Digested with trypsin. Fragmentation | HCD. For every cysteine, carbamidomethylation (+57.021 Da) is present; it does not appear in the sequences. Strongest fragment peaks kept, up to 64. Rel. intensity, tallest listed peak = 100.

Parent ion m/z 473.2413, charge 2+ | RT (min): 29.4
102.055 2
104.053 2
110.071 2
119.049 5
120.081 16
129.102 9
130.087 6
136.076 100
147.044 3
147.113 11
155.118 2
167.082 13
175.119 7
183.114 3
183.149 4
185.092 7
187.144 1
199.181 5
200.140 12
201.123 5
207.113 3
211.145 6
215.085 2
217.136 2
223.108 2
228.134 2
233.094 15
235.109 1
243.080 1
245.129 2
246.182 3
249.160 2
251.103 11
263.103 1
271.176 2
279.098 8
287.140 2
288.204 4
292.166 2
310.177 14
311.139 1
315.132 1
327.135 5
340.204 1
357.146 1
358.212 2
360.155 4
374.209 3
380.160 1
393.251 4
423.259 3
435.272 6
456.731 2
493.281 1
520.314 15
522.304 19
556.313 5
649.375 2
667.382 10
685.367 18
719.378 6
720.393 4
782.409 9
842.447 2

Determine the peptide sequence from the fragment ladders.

Converting the precursor at m/z 473.2413 (2+) to neutral mass gives 944.468 Da.

The y-ion series, read from the C-terminus, with a start of 19.018 (water plus a proton):
y1 147.113: +128.095 = K
y2 310.177: +163.064 = Y
y3 423.259: +113.082 = L/I
y4 520.314: +97.055 = P
y5 667.382: +147.068 = F
y6 782.409: +115.027 = D
Delta mass, final y ion to intact peptide (MH+): 163.07 = Y

Assigned peptide YDFPLYK, theoretical mass 944.464 Da. The steps do not tell L from I, so the letters chosen there are not shown by the ladders.

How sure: 99%
Peaks accounted for: immonium Y = 136.076; immonium F = 120.081; y4 = 520.314; y2 = 310.177; a2 = 251.103; y1 = 147.113; y5 = 667.382; y6 = 782.409; y1-H2O = 129.102; b2 = 279.098; y1-NH3 = 130.087; internal PL = 211.145; internal DFP = 360.155; internal PL-CO = 183.149; internal PLY = 374.209; y3 = 423.259; internal FP-CO = 217.136; internal FP = 245.129; internal FPL = 358.212; y2-H2O = 292.166; internal DF-CO = 235.109; internal DF = 263.103